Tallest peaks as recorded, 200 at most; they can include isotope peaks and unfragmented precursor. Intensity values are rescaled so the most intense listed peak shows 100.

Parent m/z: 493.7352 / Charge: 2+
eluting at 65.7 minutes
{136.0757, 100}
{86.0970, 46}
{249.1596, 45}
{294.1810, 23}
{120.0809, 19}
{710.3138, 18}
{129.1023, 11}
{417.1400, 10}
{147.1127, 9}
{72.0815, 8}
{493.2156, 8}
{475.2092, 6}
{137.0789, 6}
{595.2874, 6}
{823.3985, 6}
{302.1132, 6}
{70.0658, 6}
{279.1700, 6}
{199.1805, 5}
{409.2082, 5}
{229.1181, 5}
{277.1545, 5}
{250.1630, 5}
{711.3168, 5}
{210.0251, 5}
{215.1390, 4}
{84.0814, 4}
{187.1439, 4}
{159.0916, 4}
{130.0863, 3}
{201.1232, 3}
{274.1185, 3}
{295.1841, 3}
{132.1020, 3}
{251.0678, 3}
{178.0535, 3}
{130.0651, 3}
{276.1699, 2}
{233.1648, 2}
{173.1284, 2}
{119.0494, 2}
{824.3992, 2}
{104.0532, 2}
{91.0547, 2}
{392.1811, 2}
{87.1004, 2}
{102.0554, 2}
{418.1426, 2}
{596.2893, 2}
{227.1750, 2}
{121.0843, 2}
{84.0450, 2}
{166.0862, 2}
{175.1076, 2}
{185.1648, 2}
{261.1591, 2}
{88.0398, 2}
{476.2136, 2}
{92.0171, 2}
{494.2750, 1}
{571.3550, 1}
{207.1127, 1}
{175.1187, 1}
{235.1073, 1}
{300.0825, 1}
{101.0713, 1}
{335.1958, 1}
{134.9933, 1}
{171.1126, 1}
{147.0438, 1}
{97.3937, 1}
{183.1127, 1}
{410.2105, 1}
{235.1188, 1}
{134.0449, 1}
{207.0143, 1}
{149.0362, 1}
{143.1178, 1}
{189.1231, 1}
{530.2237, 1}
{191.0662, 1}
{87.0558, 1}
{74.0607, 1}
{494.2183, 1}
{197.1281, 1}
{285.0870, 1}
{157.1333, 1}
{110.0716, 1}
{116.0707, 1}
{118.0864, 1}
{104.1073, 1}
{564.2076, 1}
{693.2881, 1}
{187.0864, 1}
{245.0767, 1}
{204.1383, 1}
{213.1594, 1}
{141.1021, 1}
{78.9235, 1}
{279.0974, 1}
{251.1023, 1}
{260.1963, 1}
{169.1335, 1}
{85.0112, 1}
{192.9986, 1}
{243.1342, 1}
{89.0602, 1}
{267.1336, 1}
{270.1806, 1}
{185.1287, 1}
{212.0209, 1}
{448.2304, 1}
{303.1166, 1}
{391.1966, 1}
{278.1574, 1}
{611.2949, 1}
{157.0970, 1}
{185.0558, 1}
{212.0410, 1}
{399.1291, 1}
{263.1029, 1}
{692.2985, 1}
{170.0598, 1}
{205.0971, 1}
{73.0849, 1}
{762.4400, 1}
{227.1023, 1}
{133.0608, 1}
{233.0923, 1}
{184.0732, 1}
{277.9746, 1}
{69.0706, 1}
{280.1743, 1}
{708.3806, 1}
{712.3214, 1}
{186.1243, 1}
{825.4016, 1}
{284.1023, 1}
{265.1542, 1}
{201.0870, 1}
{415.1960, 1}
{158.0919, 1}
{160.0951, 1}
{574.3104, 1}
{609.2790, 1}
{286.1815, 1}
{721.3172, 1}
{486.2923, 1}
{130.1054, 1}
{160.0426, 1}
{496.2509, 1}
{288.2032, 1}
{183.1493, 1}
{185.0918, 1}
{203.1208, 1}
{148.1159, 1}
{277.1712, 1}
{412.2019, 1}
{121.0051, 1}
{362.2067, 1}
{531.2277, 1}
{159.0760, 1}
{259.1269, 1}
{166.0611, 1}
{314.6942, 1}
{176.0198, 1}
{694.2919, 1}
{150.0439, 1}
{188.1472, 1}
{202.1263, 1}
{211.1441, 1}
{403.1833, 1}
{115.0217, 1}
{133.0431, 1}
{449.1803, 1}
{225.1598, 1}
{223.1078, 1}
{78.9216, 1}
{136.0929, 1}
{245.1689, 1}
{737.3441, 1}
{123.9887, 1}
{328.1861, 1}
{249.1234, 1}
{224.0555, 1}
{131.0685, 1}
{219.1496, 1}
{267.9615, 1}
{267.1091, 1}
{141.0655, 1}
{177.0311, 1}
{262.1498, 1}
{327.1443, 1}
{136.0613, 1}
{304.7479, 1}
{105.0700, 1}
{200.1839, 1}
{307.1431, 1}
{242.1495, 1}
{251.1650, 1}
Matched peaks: {"147.1127": "y1 +K", "294.1810": "y2 +F", "409.2082": "y3 +D", "595.2874": "y4 +W", "710.3138": "y5 +D", "823.3985": "y6 +L", "412.2019": "y6^2+", "277.1545": "b2 +YL", "392.1811": "b3 +D", "693.2881": "b5 +WD", "129.1023": "y1-H2O", "130.0863": "y1-NH3", "276.1699": "y2-H2O", "391.1966": "y3-H2O", "692.2985": "y5-H2O", "249.1596": "a2", "201.1232": "int(LD-CO)", "229.1181": "int(LD)", "235.1073": "int(DF-CO)", "263.1029": "int(DF)", "274.1185": "int(DW-CO)", "302.1132": "int(DW)", "415.1960": "int(LDW)", "417.1400": "int(DWD)", "449.1803": "int(WDF)", "530.2237": "int(LDWD)", "564.2076": "int(DWDF)", "84.0814": "Imm-K-NH3", "86.0970": "Imm-L/I", "88.0398": "Imm-D", "120.0809": "Imm-F", "136.0757": "Imm-Y", "159.0916": "Imm-W", "87.1004": "Imm-L/I 13C", "121.0843": "Imm-F 13C", "130.1054": "y1-H2O 13C", "137.0789": "Imm-Y 13C", "148.1159": "y1 13C", "160.0951": "Imm-W 13C", "202.1263": "int(LD-CO) 13C", "250.1630": "a2 13C", "251.1650": "a2 13C2", "277.1712": "y2-H2O 13C", "278.1574": "b2 13C", "295.1841": "y2 13C", "303.1166": "int(DW) 13C", "410.2105": "y3 13C", "418.1426": "int(DWD) 13C", "531.2277": "int(LDWD) 13C", "596.2893": "y4 13C", "694.2919": "b5 13C", "711.3168": "y5 13C", "712.3214": "y5 13C2", "824.3992": "y6 13C", "825.4016": "y6 13C2"}
Matches: {"YLDWDFK": "very high"}
Calculated mass: 985.4545 Da; Error: +1.3 ppm; Intensity explained: 71%; Bond coverage: 6 of 6; Species: Porites lobata; Precursor neutral mass: 985.456 Da

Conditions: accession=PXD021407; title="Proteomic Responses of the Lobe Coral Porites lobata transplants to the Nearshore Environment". The sample was sourced from Porites lobata. The protein sample was treated with trypsin for digestion. Instrument = Q Exactive; fragmentation = HCD.